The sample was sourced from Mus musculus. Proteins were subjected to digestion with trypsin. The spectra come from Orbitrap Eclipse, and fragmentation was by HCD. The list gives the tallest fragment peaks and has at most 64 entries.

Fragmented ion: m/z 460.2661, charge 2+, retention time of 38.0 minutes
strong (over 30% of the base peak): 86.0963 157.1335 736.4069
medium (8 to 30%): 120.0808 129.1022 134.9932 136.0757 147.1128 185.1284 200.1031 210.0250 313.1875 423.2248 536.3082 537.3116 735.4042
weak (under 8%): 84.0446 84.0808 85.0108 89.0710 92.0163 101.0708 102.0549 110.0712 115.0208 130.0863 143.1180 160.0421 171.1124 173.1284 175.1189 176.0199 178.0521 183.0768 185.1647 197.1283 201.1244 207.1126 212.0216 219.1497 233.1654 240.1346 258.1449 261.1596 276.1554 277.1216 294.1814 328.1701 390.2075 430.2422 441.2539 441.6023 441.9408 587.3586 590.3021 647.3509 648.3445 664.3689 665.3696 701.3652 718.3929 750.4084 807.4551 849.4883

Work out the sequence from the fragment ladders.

Converting the precursor at m/z 460.2661 (2+) to neutral mass gives 918.518 Da.

Take water plus a proton (19.018) as the start and read the y series from the C-terminus:
y1 147.1128: +128.0950 = K
y2 276.1554: +129.0426 = E
y3 423.2248: +147.0694 = F
y4 536.3082: +113.0834 = L/I
y5 664.3689: +128.0607 = Q
y6 735.4042: +71.0353 = A
Final y -> MH+: 184.12 = perhaps A + L/I (order unknown)

Result: {184.12}AQLFEK, incomplete where a mass is shown. L stands for leucine or isoleucine, which have the same mass.

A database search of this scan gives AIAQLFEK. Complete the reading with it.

184.12 = AI (calculated 184.121)
Whole peptide: calculated 918.517 Da, measured 918.518.

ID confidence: 0.99
Peaks accounted for:
  84.0446 immonium E-H2O
  84.0808 immonium K-NH3
  86.0963 immonium L/I
  101.0708 immonium Q
  102.0549 immonium E
  120.0808 immonium F
  129.1022 y1-H2O
  130.0863 y1-NH3
  147.1128 y1
  157.1335 a2
  185.1284 b2
  200.1031 internal-AQ
  233.1654 internal-LF-CO
  258.1449 y2-H2O
  261.1596 internal-LF
  276.1554 y2
  313.1875 internal-IAQ
  423.2248 y3
  536.3082 y4
  664.3689 y5
  735.4042 y6